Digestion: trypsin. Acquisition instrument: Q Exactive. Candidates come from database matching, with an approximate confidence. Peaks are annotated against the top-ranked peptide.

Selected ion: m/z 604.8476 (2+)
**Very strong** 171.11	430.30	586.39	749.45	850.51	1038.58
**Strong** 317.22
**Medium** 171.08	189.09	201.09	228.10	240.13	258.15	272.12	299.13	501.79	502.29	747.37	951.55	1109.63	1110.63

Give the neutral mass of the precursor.
1207.681 Da, i.e. (m/z − 1.00728) × 2.

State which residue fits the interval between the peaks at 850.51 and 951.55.
Gap: 101.04 | Match: threonine (T) | Residue mass: 101.05

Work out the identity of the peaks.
[(171.11, "b2"), (1038.58, "y10"), (749.45, "y7"), (586.39, "y6"), (850.51, "y8"), (430.30, "y4"), (317.22, "y3"), (951.55, "y9"), (240.13, "b3-H2O"), (1110.63, "y11 iso1"), (1109.63, "y11"), (258.15, "b3"), (171.08, "internal ST-H2O"), (189.09, "internal ST")]

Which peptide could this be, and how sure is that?
VASTTYGVLGIK, firm, 99%

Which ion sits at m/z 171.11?
The identity of the m/z 171.11 peak is b2: the first 2 residues (VA), charge 1+.

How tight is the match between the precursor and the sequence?
The deviation from the calculated m/z of 604.8479 is -0.5 ppm.